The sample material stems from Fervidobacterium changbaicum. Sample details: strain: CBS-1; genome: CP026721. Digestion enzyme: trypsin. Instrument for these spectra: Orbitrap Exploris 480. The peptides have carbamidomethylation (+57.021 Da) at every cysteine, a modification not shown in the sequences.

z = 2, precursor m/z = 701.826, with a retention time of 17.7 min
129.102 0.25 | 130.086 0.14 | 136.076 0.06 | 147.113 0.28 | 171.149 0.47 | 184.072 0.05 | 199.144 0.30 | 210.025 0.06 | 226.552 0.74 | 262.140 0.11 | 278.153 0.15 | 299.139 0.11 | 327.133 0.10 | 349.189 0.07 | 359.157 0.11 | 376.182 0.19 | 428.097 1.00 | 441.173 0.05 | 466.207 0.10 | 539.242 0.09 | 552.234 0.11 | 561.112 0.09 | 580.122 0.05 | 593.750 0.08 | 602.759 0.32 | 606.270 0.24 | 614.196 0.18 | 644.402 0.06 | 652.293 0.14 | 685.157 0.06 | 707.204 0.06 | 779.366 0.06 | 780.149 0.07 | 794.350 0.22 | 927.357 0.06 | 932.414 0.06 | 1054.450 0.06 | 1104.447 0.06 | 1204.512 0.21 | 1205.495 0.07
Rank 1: VVTGDHSTPCAMK, 0.99
Modifications: only the fixed ones; Molecular formula: C57H95N17O20S2; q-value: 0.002; Source protein: Probable 2,3-bisphosphoglycerate-independent phosphoglycerate mutase (apgM, A0ABX5QQ66); Residues: 333-345; Species: Fervidobacterium changbaicum; Specificity: one end was not made by the enzyme
Identified fragments: a2 at 171.149; y11 2+ at 602.759; b2 at 199.144; y1 at 147.113; y1-H2O at 129.102; y5 at 606.270; y7 at 794.350; y11 at 1204.512; y2 at 278.153; y12 2+ at 652.293; y1-NH3 at 130.086; y10 2+ at 552.234; y8 2+ at 466.207; y11-H2O 2+ at 593.750; y3 at 349.189; b8-H2O at 779.366; b10 at 1054.450; int. DHST at 441.173